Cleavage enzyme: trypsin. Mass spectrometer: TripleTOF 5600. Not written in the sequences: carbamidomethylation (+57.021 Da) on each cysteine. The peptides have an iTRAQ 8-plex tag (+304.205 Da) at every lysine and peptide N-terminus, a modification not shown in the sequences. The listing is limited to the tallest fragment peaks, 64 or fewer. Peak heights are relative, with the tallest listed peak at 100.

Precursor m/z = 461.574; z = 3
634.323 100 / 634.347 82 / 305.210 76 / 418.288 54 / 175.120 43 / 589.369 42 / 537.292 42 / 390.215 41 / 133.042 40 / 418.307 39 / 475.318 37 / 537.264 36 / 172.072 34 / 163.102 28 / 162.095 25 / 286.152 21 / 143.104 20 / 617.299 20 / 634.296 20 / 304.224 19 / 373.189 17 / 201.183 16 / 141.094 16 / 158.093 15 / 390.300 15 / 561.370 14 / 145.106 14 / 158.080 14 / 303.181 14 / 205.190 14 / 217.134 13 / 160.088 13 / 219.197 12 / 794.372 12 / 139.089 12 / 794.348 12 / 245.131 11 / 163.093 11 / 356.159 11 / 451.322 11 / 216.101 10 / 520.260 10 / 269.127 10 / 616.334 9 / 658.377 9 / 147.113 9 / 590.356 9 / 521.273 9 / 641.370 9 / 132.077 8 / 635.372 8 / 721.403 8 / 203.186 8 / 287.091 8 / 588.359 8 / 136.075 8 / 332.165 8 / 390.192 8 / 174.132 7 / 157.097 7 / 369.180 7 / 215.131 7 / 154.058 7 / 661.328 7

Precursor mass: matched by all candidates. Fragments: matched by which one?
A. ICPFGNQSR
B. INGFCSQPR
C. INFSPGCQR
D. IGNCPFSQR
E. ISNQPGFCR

The peptide is IGNCPFSQR (D).

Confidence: 99%
What each peak is:
  175.120 y1
  303.181 y2
  390.215 y3
  537.292 y4
  634.347 y5
  794.372 y6
  418.307 b1
  475.318 b2
  589.369 b3
  158.093 y1-NH3
  286.152 y2-NH3
  373.189 y3-NH3
  520.260 y4-NH3
  616.334 y5-H2O
  617.299 y5-NH3
  390.300 a1
  561.370 a3
  332.165 PFS internal